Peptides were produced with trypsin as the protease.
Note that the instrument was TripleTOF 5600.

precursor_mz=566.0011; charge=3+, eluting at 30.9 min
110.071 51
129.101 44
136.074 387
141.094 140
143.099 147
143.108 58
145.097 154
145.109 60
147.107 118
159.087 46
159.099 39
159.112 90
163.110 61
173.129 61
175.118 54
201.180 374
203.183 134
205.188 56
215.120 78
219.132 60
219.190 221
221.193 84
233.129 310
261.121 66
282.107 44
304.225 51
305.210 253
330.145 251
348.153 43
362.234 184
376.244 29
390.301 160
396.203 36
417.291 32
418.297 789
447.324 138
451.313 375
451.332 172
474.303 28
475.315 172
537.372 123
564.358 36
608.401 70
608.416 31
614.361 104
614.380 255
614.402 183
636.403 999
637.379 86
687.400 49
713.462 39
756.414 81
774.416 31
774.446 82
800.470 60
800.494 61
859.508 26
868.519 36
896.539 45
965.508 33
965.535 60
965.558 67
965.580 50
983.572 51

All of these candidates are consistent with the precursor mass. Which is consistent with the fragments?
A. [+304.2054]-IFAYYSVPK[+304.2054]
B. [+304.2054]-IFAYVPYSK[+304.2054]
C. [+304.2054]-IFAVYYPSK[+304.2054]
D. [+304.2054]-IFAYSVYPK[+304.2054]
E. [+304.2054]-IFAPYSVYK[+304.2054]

Pick E, [+304.2054]-IFAPYSVYK[+304.2054]. The b and y ions that match come to 3 for A, 3 for B, 3 for C, 3 for D and 6 for E.

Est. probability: 0.99
Fragment annotation: 636.403 -> b3, 418.297 -> b1, 136.074 -> immonium Y, 451.313 -> y1, 614.380 -> y2, 330.145 -> internal PYS-H2O, 390.301 -> a1, 537.372 -> a2, 608.401 -> a3, 800.494 -> y4, 965.535 -> b6-H2O, 348.153 -> internal PYS, 713.462 -> y3